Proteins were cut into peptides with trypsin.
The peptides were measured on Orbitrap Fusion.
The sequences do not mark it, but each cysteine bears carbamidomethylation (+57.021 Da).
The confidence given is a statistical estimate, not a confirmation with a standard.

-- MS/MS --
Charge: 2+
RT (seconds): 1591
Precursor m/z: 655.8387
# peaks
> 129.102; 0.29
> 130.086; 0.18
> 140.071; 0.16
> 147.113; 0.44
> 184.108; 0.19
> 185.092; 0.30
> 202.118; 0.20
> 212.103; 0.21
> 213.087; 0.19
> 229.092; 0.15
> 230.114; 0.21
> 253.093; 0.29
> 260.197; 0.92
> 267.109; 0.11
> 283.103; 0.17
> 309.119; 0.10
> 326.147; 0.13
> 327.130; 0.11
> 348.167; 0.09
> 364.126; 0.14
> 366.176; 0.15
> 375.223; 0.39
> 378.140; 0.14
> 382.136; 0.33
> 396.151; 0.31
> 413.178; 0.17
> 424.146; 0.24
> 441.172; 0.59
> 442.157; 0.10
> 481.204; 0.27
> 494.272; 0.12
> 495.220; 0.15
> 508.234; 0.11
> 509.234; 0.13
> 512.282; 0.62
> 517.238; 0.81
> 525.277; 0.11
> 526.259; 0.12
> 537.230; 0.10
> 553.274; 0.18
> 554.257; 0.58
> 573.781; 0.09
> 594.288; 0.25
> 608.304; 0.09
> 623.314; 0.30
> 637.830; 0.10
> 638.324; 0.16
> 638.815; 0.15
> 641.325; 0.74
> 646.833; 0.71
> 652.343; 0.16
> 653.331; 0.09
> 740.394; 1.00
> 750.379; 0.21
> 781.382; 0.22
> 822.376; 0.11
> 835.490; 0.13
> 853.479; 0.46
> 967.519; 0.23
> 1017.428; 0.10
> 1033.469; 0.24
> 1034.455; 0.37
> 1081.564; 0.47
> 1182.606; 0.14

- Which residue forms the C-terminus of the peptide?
  That is lysine (K).

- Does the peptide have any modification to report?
  No, nothing to report.

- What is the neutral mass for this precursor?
  1309.663 Da, calculated as (m/z − 1.00728) × 2.

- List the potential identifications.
  QTNNLVEHDLK
Chance of being right: 99%
Also possible: none close

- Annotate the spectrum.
  740.394 y6 | 260.197 y2 | 517.238 b9-H2O++ | 641.325 y5 | 646.833 p-H2O++ | 512.282 y4 | 441.172 b4-NH3 | 554.257 b5-NH3 | 1081.564 y9 | 853.479 y7 | 147.113 y1 | 375.223 y3 | 1034.455 b9-NH3 | 382.136 int(EHD) | 623.314 y5-H2O | 253.093 int(HD) | 129.102 y1-H2O | 481.204 int(VEHD) | 1033.469 b9-H2O | 967.519 y8 | 781.382 b7-H2O | 230.114 b2 | 212.103 b2-H2O | 202.118 a2 | 213.087 b2-NH3 | 553.274 b5-H2O | 130.086 y1-NH3 | 652.343 b6-H2O | 495.220 int(EHDL) | 229.092 int(NN) | 366.176 int(VEH) | 364.126 int(EHD-H2O) | 1182.606 y10 | 326.147 b3-H2O | 494.272 y4-H2O | 327.130 b3-NH3 | 267.109 int(EH) | 348.167 int(VEH-H2O) | 653.331 b6-NH3 | 573.781 b10-H2O++

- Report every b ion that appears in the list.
  b2.

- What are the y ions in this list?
  y1, y2, y3, y4, y5, y6, y7, y8, y9 and y10.

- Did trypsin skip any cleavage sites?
  Missed cleavages: none.